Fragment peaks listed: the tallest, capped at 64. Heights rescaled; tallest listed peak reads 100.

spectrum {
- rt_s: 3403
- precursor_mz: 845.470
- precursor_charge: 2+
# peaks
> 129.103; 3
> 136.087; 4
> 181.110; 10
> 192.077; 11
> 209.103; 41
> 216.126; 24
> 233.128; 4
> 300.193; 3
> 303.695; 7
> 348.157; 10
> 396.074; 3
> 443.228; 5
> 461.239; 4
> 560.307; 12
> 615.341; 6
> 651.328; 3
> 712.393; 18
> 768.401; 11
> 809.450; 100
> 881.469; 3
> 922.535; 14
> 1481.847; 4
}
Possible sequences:
#1 AHPYSIVIPPPNVTGK (confidence 0.90)
PTMs: none | Formula: C79H124N20O21 | Theoretical neutral mass: 1688.9250 Da | Share of listed intensity explained: 80% | Measured neutral mass: 1688.925 Da | Order not shown by the fragments: A1-H2, P3-V7, P11-K16
What each peak is: 129.103: y1-H2O | 181.110: a2 | 209.103: b2 | 300.193: SIV internal | 348.157: PYS internal | 461.239: PYSI internal | 560.307: PYSIV internal | 615.341: y6 | 651.328: b6-H2O | 712.393: y7 | 768.401: b7 | 809.450: y8 | 922.535: y9 | 1481.847: y14

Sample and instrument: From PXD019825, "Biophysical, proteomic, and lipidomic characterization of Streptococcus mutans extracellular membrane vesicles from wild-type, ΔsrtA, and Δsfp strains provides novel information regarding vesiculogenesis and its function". The specimen is from Streptococcus mutans serotype C. Recorded for this sample: material: cytoplasmic membrane; medium: Terleckyj defined medium; genotype: srtA deletion. Enzyme used for proteolysis: trypsin. Spectrometer: Q Exactive HF.